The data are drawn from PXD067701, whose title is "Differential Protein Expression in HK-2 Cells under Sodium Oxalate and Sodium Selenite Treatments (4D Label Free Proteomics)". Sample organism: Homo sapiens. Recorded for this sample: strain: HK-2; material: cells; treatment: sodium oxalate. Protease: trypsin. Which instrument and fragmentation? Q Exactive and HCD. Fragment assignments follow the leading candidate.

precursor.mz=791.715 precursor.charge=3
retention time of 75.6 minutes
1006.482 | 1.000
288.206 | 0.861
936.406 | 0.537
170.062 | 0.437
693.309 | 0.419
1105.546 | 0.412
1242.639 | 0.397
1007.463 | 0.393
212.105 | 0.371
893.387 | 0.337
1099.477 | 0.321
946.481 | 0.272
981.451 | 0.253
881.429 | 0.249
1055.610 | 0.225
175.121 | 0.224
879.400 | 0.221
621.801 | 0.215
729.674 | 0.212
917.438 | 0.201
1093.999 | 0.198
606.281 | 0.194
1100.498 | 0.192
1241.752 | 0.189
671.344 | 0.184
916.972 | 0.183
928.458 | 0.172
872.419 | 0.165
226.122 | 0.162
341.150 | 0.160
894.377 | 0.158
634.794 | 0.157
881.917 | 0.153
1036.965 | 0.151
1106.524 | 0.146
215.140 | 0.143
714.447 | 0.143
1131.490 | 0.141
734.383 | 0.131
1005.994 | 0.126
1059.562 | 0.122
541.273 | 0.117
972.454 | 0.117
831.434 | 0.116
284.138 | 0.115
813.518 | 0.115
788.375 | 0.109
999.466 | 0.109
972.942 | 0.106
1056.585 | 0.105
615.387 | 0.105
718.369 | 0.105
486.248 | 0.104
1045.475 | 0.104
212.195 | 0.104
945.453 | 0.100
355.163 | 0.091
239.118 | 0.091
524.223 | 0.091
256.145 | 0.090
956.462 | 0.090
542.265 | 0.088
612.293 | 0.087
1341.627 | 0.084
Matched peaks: 175.121 -> y1, 256.145 -> a2, 284.138 -> b2, 288.206 -> y2, 355.163 -> internal PQE, 524.223 -> b4-NH3, 612.293 -> b5, 621.801 -> y10++, 634.794 -> b11++, 671.344 -> y11++, 788.375 -> y13++, 872.419 -> y15-H2O++, 881.429 -> y15++, 893.387 -> y7, 972.454 -> y17-H2O++, 972.942 -> y17-NH3++, 981.451 -> y17++, 1006.482 -> y8, 1036.965 -> y18-NH3++, 1045.475 -> y18++, 1093.999 -> y19++, 1105.546 -> y9, 1131.490 -> b10
Likeliest peptide: WPQEAGEYAVHVLC[Carbamidomethyl]NSEDIR
Probability correct: 99%
Molecular formula: C103H153N29O34S
Monoisotopic mass: 2372.0855 Da
Matched intensity: 41%
Protein: Filamin-A (FLNA, P21333)
Position in protein: 636-655
Taxon: Homo sapiens
Precursor neutral mass: 2372.123 Da